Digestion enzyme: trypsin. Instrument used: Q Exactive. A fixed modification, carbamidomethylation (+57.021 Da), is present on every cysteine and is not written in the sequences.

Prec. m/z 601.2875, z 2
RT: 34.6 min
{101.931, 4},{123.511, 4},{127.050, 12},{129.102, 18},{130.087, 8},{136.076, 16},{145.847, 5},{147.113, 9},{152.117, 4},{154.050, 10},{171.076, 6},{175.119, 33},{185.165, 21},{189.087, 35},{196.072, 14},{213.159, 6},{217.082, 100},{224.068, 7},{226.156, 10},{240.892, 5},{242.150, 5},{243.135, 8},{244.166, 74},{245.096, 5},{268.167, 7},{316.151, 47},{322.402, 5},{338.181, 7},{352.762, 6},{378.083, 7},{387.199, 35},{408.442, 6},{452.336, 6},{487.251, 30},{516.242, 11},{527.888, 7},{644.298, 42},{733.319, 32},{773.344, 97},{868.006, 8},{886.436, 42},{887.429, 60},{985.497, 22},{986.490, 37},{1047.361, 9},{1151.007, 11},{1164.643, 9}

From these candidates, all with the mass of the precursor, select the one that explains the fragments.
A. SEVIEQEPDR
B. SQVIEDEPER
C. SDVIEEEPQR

Answer: A
Matched b and y ion counts: 9 for A, 2 for B and 1 for C.

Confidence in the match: 99%
Identified fragments: 217.082: b2+; 773.344: y6+; 316.151: b3+; 644.298: y5+; 886.436: y7+; 387.199: y3+; 189.087: a2+; 175.119: y1+; 985.497: y8+; 185.165: internal VI-CO; 516.242: y4+; 243.135: internal IE; 213.159: internal VI